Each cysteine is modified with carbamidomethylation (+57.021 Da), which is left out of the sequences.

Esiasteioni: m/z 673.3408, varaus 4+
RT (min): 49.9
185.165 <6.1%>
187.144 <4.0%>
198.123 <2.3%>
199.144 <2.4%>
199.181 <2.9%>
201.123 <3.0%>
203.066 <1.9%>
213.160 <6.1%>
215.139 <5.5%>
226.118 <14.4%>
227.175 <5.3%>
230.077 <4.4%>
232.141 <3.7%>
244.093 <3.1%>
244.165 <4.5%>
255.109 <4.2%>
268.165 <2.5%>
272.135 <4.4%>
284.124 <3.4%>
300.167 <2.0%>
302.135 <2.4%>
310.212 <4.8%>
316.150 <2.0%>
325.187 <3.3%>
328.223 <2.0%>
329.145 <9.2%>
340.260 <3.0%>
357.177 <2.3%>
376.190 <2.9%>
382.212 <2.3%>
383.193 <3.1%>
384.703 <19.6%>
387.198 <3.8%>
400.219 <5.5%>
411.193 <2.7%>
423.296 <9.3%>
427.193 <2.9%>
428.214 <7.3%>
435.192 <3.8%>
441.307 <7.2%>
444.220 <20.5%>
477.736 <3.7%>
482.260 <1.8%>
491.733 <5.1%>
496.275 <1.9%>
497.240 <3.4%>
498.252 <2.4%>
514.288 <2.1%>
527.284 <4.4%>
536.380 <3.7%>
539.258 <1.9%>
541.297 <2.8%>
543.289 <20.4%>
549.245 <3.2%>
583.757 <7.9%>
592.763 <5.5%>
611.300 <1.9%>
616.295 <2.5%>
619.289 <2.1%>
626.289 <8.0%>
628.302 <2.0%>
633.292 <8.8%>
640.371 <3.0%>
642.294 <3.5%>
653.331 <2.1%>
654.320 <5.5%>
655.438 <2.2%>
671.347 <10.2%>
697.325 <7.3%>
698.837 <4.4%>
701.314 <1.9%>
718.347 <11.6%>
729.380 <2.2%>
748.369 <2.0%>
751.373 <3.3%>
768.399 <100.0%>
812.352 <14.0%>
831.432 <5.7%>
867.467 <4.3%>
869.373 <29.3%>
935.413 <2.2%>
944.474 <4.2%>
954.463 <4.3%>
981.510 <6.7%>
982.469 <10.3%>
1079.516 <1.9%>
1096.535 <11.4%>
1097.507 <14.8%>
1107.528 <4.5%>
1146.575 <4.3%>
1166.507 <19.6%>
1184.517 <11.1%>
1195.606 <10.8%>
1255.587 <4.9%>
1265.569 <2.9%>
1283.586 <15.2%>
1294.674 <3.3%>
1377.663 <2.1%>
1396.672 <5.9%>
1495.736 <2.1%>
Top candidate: DRPQEADGIDSVIVVDNVPQVGPDR
Conf.: 0.99
Formula: C113H184N34O42
Precursor error: +1.2 ppm
Explained intensity: 72%
Cleavages seen: 19 of 24
Protein match: Eukaryotic translation initiation factor 3 subunit B (EIF3B, P55884)
Position in protein: 175-199
Species: Homo sapiens
Precursor neutral mass: 2689.334 Da
Order not shown by the fragments: D1-R2, P3-E5, P23-R25
Assigned peaks: 387.198: y_3; 444.220: y_4; 543.289: y_5; 671.347: y_6; 768.399: y_7; 384.703: y_7^2; 867.467: y_8; 981.510: y_9; 1096.535: y_10; 1195.606: y_11; 1294.674: y_12; 272.135: b_2; 626.289: b_5; 697.325: b_6; 812.352: b_7; 869.373: b_8; 435.192: b_8^2; 491.733: b_9^2; 549.245: b_10^2; 1184.517: b_11; 592.763: b_11^2; 1283.586: b_12; 642.294: b_12^2; 1396.672: b_13; 698.837: b_13^2; 1495.736: b_14; 748.369: b_14^2; 427.193: y_4-NH3; 653.331: y_6-H2O; 654.320: y_6-NH3; 751.373: y_7-NH3; 376.190: y_7-NH3^2; 1079.516: y_10-NH3; 255.109: b_2-NH3; 1166.507: b_11-H2O; 583.757: b_11-H2O^2; 1265.569: b_12-H2O; 633.292: b_12-H2O^2; 1255.587: a_12; 185.165: int. VI-CO; 198.123: int. PQ-CO; 199.144: int. VV; 203.066: int. DS; 213.160: int. VI; 226.118: int. PQ; 230.077: int. DN; 244.093: int. ADG; 284.124: int. DSV-H2O; 302.135: int. DSV; 316.150: int. IDS; 325.187: int. VPQ; 329.145: int. QEA; 357.177: int. ADGI; 428.214: int. VVDN

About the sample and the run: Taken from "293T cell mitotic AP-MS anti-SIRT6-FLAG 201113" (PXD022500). Taxon: Homo sapiens. Conditions of this sample: strain: HEK293T; material: cells; treatment: paclitaxel (mitotic arrest); time: mitosis; medium: DMEM with 10% fetal bovine serum; extract: anti-FLAG immunoprecipitation, in-gel digest. The sample was digested using trypsin. Fragmentation: HCD; instrument: Q Exactive HF.